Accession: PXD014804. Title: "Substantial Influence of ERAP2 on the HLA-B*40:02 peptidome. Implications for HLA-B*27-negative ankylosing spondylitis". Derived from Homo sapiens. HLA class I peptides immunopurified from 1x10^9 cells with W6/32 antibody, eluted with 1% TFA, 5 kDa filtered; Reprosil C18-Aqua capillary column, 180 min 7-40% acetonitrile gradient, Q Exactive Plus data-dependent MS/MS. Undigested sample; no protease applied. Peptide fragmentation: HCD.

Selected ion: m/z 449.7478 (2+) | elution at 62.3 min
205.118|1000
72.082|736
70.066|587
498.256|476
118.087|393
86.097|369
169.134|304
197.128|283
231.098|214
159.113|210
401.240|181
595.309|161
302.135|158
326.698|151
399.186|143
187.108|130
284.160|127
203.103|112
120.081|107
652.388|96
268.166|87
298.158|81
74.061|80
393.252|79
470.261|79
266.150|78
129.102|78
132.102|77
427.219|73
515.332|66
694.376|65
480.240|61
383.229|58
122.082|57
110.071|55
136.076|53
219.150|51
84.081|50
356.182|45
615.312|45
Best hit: TEAPVPVSV - 99%
PTMs: none | Chemical formula: C40H67N9O14 | Calculated mass: 897.4807 Da | Matched intensity: 76% | Bond coverage: 7 of 8 | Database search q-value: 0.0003 | Protein match: Cytoplasmic dynein 2 intermediate chain 2 (DYNC2I2, Q96EX3) | Location: 89-97 | Species: Homo sapiens | Precursor neutral mass: 897.481 Da | Order not fixed by the main ion series: T1-E2
Matched peaks: 118.09 = y1 | 205.12 = y2 | 401.24 = y4 | 231.10 = b2 | 302.14 = b3 | 399.19 = b4 | 498.26 = b5 | 595.31 = b6 | 694.38 = b7 | 187.11 = y2-H2O | 383.23 = y4-H2O | 74.06 = a1 | 203.10 = a2 | 470.26 = a5 | 169.13 = PV-CO internal | 197.13 = PV internal | 266.15 = PVS-H2O internal | 268.17 = APV internal | 284.16 = PVS internal | 393.25 = PVPV internal | 70.07 = imm(P) | 72.08 = imm(V)